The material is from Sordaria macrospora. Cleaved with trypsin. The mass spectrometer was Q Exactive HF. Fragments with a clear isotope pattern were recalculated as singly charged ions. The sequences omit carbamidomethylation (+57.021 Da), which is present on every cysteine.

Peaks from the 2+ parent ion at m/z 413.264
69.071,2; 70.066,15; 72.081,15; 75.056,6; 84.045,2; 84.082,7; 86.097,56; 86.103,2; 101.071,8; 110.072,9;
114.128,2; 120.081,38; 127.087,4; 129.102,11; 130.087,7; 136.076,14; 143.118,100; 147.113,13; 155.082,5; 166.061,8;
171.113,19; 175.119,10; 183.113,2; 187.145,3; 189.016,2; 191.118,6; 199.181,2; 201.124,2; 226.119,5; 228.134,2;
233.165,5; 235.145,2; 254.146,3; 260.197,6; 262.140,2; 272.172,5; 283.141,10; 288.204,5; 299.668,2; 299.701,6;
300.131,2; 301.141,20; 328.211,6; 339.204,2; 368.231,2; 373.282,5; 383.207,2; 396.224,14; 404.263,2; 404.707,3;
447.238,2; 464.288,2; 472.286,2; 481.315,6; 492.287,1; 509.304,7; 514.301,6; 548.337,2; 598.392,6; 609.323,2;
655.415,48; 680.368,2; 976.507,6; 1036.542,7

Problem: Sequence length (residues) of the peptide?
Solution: 8 residues long.

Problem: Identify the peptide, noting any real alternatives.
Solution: GIGPQLLK
P(correct): 98%
Close rivals: none in contention

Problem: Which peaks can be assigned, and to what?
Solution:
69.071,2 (?); 70.066,15 (P immonium); 72.081,15 (?); 75.056,6 (?); 84.045,2 (Q-NH3 immonium); 84.082,7 (K-NH3 immonium); 86.097,56 (L/I immonium); 86.103,2 (?); 101.071,8 (Q immonium); 110.072,9 (?);
114.128,2 (?); 120.081,38 (?); 127.087,4 (int GP-CO); 129.102,11 (y1-H2O); 130.087,7 (y1-NH3); 136.076,14 (?); 143.118,100 (a2); 147.113,13 (y1); 155.082,5 (int GP); 166.061,8 (?);
171.113,19 (b2); 175.119,10 (?); 183.113,2 (?); 187.145,3 (?); 189.016,2 (?); 191.118,6 (?); 199.181,2 (?); 201.124,2 (?); 226.119,5 (int PQ); 228.134,2 (b3);
233.165,5 (?); 235.145,2 (?); 254.146,3 (?); 260.197,6 (y2); 262.140,2 (?); 272.172,5 (?); 283.141,10 (int GPQ); 288.204,5 (?); 299.668,2 (?); 299.701,6 (y5++);
300.131,2 (?); 301.141,20 (?); 328.211,6 (y6++); 339.204,2 (int PQL); 368.231,2 (?); 373.282,5 (y3); 383.207,2 (?); 396.224,14 (int IGPQ); 404.263,2 (prec-H2O++); 404.707,3 (?);
447.238,2 (?); 464.288,2 (?); 472.286,2 (?); 481.315,6 (?); 492.287,1 (?); 509.304,7 (?); 514.301,6 (?); 548.337,2 (?); 598.392,6 (y5); 609.323,2 (?);
655.415,48 (y6); 680.368,2 (?); 976.507,6 (?); 1036.542,7 (?)